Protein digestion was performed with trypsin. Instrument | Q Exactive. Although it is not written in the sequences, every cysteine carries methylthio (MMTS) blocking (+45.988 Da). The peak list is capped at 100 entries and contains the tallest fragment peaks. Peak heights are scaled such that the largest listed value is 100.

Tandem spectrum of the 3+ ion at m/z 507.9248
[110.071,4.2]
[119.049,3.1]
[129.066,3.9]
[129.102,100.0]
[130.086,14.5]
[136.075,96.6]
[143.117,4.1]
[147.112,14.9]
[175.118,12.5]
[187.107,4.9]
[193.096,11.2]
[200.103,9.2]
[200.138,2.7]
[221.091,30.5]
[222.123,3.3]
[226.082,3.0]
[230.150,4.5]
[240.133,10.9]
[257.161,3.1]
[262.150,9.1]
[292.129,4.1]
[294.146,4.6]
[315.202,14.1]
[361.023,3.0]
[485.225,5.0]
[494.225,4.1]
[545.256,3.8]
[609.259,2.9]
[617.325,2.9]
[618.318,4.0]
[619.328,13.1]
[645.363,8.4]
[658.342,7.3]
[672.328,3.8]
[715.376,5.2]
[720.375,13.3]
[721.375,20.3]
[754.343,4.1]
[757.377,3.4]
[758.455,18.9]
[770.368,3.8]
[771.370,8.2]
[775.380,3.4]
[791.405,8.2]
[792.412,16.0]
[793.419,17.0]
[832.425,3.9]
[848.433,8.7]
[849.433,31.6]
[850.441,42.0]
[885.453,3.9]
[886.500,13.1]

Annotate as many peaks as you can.
129.10 is y1-18 | 850.44 is y7 | 147.11 is y1 | 130.09 is y1-17 | 240.13 is b2-17 | 658.34 is y6-64 | 294.15 is y2 | 230.15 is y2-64 | 494.23 is y4 | 832.43 is y7-18 | 672.33 is b6 | 545.26 is y5-64 | 257.16 is b2 | 609.26 is y5

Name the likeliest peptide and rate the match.
KQNETAKLDAEM[+15.9949]K
Estimated probability: 99%
Other candidates: n/a

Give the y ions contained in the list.
y1, y2, y4, y5 and y7.

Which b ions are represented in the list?
b2 and b6.